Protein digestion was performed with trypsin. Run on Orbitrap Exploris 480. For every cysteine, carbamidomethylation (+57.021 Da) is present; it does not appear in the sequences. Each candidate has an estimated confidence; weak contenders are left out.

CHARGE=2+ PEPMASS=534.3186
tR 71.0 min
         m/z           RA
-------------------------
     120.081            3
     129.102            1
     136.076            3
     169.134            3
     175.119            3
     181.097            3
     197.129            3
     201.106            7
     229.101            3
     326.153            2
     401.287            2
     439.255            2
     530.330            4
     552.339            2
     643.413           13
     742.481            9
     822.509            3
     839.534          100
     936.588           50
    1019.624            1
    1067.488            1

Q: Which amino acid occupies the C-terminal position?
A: Arginine (R)

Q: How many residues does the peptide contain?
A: Number of residues: 9.

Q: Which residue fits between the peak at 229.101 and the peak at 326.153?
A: They sit 97.052 apart, and that matches proline (P) (residue mass 97.053).

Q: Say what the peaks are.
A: y1 = 175.119 | y3 = 401.287 | y4 = 530.330 | y5 = 643.413 | y6 = 742.481 | y7 = 839.534 | y8 = 936.588 | b2 = 229.101 | b3 = 326.153 | y7-NH3 = 822.509 | a2 = 201.106 | PV-CO internal = 169.134 | PV internal = 197.129 | PVLE internal = 439.255 | PVLEL internal = 552.339

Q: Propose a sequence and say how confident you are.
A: MPPVLELIR, 0.99

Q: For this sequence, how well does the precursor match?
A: A theoretical m/z of 534.3177 puts the error at +1.6 ppm.

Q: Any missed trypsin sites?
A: Zero.

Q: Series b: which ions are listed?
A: b2 and b3.

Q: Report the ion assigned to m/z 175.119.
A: That peak, m/z 175.119, is y1: the last residue (R), charge 1+.